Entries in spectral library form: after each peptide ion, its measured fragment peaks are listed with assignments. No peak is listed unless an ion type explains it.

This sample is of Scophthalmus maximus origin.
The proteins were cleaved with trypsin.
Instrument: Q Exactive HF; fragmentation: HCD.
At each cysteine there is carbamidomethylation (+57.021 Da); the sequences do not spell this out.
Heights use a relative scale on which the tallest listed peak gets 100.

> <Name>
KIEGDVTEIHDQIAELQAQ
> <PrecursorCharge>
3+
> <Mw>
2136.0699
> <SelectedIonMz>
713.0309
# mz	Intensity	Ion
110.071	10	immonium H
130.050	39	y1-NH3
147.076	96	y1
157.134	9	IA-CO internal
185.129	4	IA internal
200.103	7	y2-H2O
201.087	22	y2-NH3
203.103	9	TE-CO internal
218.114	69	y2
231.096	9	TE internal
242.151	9	QI internal
242.186	4	b2
244.093	4	DQ internal
328.160	5	y3-H2O
329.148	4	y3-NH3
346.174	4	y3
442.233	3	y4-NH3
543.276	4	b5
619.310	6	b11 2+
642.343	5	b6
683.335	33	b12 2+
739.878	35	b13 2+
775.396	39	b14 2+
830.914	4	b15-H2O 2+
839.919	100	b15 2+
872.435	6	b8
882.459	7	y8-H2O
887.456	4	b16-H2O 2+
896.461	36	b16 2+
951.980	4	b17-NH3 2+
960.489	23	b17 2+
985.525	5	b9
996.000	7	b18 2+
1122.573	4	b10
1237.595	7	b11
1478.749	4	b13
$$$$
Probability correct: 99%

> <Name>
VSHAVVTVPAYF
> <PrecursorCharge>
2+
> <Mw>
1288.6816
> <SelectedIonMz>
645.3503
# mz	Intensity	Ion
110.071	22	immonium H
120.081	51	immonium F
136.076	100	immonium Y
159.113	13	a2
166.086	14	y1
169.097	27	b2-H2O
171.149	15	VV-CO internal
173.129	5	VT-CO internal
187.108	7	b2
197.129	5	VP internal
199.144	17	VV internal
201.124	9	VT internal
209.104	5	HA internal
235.109	6	AY internal
268.166	4	VPA internal
324.168	5	b3
329.149	31	y2
332.161	17	PAY internal
395.204	10	b4
494.274	23	b5
497.241	25	y4
593.342	13	b6
694.391	17	b7
775.449	46	b8-H2O
793.459	28	b8
961.552	17	b10
1103.595	4	y10
$$$$
Probability correct: 99%